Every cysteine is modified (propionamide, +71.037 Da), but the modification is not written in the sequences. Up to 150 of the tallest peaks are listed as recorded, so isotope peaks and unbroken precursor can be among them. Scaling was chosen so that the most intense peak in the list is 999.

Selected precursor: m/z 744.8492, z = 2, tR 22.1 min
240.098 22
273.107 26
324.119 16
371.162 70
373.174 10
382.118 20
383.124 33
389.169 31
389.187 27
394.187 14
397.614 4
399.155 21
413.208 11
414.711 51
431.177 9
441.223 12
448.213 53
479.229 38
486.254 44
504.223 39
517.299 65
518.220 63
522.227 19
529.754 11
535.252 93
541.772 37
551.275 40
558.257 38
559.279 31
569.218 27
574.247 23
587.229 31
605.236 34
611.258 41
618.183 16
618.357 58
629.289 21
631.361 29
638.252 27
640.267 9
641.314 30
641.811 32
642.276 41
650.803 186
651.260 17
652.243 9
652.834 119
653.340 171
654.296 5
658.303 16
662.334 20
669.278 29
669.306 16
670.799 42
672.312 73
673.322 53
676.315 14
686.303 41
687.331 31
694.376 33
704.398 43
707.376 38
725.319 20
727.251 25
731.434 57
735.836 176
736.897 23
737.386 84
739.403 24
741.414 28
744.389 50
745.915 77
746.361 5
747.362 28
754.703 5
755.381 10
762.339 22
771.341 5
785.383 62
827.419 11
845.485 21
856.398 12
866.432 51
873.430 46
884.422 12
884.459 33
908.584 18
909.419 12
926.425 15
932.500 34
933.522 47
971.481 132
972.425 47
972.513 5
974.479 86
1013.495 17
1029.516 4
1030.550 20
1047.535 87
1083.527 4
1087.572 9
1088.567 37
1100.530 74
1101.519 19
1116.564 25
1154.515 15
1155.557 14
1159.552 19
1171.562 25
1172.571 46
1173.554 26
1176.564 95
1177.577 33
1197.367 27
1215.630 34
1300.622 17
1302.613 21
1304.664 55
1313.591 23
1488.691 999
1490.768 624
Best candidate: STEAESVLHSEGSR
Confidence: confident
PTMs: none
Calculated monoisotopic mass: 1487.6852 Da
Bond coverage: 9 of 13
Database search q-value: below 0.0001
Protein match: Inactive tyrosine-protein kinase PEAK1 (PEAK1, Q9H792)
Location: 902-915
Neutral mass: 1487.684 Da
Order not shown by the fragments: S1-T2, E11-R14
Matched peaks: 371.162 = b4-18; 389.169 = b4; 431.177 = TEAE internal; 448.213 = y4; 486.254 = y9^2; 518.220 = y5-17; 535.252 = y5; 541.772 = y10-18^2; 587.229 = b6-18; 605.236 = b6; 641.811 = y12-18^2; 650.803 = y12^2; 654.296 = y6-18; 672.312 = y6; 686.303 = b7-18; 735.836 = p-18^2; 785.383 = y7; 866.432 = y8-18; 884.459 = y8; 971.481 = y9; 1100.530 = y10; 1171.562 = y11; 1300.622 = y12; 1488.691 = p

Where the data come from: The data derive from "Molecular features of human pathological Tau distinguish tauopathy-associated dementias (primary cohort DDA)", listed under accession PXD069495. Taxon: Homo sapiens. The sample: material: cerebral cortex; clinical group: chronic traumatic encephalopathy; extract: sarkosyl-insoluble fraction. Enzyme used for proteolysis: trypsin. Acquired on timsTOF Pro.